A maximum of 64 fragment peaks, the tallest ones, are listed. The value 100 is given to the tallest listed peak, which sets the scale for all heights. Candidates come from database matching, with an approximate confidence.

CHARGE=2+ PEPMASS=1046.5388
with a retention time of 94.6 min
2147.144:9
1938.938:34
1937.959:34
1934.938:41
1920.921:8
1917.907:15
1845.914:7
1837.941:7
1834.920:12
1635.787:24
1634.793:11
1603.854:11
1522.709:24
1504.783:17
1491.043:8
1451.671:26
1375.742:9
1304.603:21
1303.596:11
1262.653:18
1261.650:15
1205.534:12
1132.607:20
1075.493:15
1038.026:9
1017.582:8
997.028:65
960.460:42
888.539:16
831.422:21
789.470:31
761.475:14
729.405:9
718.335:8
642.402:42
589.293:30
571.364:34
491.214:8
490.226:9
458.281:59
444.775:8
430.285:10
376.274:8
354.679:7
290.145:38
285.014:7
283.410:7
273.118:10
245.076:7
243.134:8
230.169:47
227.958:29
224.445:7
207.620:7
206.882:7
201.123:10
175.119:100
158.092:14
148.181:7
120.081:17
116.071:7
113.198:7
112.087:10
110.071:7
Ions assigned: 175.119 y1; 458.281 b1; 230.169 whole tag; 960.460 y8; 642.402 b3; 290.145 y2; 571.364 b2; 789.470 b4; 589.293 y5; 831.422 y7; 1132.607 b7; 1262.653 b8 isotope; 120.081 imm(F); 888.539 b5; 1261.650 b8; 1075.493 y9; 761.475 a4; 158.092 y1-NH3; 1303.596 y11; 1634.793 y14; 273.118 y2-NH3; 430.285 a1; 112.087 imm(R-NH3); 490.226 y4; 1038.026 p-NH3++; 1017.582 b6; 718.335 y6; 491.214 internal FVED; 243.134 internal EL; 245.076 internal ED
Candidate: (tmt)-K(succ)LAFVEDELEVAEDR
Confidence in the match: 0.90
Mods: a TMT 6/10/11-plex tag on the N-terminus and succinylation on K1 | Elemental formula: C89[13C]4H147N20[15N]O33 | Calculated monoisotopic mass: 2091.0575 Da | Precursor mass error: +2.7 ppm | Cleavages seen: 13 of 14 | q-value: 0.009 | Neutral mass: 2091.063 Da | Order not shown by the fragments: A12-E13

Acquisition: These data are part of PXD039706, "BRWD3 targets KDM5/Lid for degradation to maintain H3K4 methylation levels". Source organism: Drosophila melanogaster. The sample: material: embryos; time: 18-24 h after egg laying; extract: anti-HA immunoprecipitation; mixed conditions: BRWD3-HA IP and Oregon-R control IP, 3 replicates each. Digestion: trypsin. How were the spectra acquired? On Orbitrap Fusion, using HCD.